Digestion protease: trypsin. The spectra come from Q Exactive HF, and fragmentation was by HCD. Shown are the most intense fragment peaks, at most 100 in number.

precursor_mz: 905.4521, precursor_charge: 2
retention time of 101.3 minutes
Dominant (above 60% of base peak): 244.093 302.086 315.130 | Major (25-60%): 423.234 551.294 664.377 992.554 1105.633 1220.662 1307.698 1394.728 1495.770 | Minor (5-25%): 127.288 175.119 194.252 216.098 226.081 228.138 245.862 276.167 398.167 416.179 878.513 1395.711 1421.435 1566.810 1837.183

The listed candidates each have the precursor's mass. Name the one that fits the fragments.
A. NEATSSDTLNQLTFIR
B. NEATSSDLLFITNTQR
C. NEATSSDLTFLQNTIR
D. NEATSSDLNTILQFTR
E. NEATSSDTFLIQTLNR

NEATSSDLNTILQFTR, candidate D.

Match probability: 99%
Explained peaks: 175.12 is y1, 216.10 is a2, 226.08 is b2-H2O, 244.09 is b2, 276.17 is y2, 315.13 is b3, 398.17 is b4-H2O, 416.18 is b4, 423.23 is y3, 551.29 is y4, 664.38 is y5, 878.51 is y7, 992.55 is y8, 1105.63 is y9, 1220.66 is y10, 1307.70 is y11, 1394.73 is y12, 1495.77 is y13, 1566.81 is y14